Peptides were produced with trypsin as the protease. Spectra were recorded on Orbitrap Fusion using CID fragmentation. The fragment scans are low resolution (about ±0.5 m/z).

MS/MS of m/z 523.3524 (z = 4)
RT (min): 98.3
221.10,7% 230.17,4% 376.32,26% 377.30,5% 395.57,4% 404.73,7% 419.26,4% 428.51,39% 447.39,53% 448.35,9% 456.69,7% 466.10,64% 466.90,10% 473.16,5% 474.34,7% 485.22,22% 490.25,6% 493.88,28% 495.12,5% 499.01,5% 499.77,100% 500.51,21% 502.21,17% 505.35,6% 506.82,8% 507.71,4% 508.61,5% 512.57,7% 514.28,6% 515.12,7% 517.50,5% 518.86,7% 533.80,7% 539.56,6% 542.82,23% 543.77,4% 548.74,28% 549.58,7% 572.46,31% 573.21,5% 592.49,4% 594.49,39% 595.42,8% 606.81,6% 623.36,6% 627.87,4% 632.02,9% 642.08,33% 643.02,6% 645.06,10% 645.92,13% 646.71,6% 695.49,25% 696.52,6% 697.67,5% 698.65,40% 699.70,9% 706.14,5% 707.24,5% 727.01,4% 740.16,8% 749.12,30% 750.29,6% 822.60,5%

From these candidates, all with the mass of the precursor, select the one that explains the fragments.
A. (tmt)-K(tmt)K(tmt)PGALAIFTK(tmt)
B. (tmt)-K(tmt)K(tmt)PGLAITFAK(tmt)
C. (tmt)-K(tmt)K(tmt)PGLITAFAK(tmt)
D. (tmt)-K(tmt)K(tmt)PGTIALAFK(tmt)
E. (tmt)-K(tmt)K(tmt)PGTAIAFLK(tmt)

Answer B: (tmt)-K(tmt)K(tmt)PGLAITFAK(tmt). Totals of matched b and y ions: 8 for A, 18 for B, 13 for C, 9 for D and 7 for E.

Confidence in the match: 99%
Matched peaks:
376.32: y1
377.30: y1 isotope
428.51: b6^3+
447.39: y2
448.35: y2 isotope
466.10: b7^3+
499.77: b8^3+
502.21: y10^3+
572.46: b10^3+
594.49: y3
595.42: y3 isotope
642.08: b6^2+
695.49: y4
696.52: y4 isotope
698.65: b7^2+
740.16: b8-H2O^2+
749.12: b8^2+
822.60: b9^2+